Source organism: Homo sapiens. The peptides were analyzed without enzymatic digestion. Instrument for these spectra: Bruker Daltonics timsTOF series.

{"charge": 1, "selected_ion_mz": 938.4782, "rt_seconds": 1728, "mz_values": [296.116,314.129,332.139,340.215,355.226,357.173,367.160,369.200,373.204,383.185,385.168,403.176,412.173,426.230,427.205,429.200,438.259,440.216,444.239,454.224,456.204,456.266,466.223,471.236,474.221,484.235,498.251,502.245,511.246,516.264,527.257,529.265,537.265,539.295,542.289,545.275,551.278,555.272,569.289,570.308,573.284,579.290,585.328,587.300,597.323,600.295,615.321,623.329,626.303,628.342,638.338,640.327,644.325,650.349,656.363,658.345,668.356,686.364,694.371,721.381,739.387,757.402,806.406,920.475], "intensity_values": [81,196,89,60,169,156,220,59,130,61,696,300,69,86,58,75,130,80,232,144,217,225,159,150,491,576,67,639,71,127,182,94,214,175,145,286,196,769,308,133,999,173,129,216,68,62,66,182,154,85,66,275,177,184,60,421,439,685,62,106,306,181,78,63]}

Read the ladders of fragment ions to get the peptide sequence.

Given a precursor m/z of 938.4782 and a charge of 1+, the neutral mass equals 937.471 Da.

b series read N-terminus first; origin at a proton (1.007):
b? 332.139: +331.132 = an unresolved gap
b? 403.176: +71.037 = A
b? 502.245: +99.069 = V
b? 573.284: +71.039 = A
b? 686.364: +113.080 = L/I
b? 757.402: +71.038 = A
The whole peptide (MH+ - H2O) lies 163.07 above the last b ion, matching Y

These singly charged ions give only part of the sequence: <gap 331.132>AVALAY. L = Leu or Ile.

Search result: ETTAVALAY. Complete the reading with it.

The gap of 331.132 is ETT, calculated 331.138.
Peptide mass: 937.476 Da (calculated).

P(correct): 99%
Peak annotations: 332.139 = b3 | 403.176 = b4 | 502.245 = b5 | 573.284 = b6 | 686.364 = b7 | 757.402 = b8 | 385.168 = b4-H2O | 484.235 = b5-H2O | 555.272 = b6-H2O | 668.356 = b7-H2O | 739.387 = b8-H2O | 920.475 = prec-H2O | 355.226 = internal AVAL | 373.204 = internal TTAV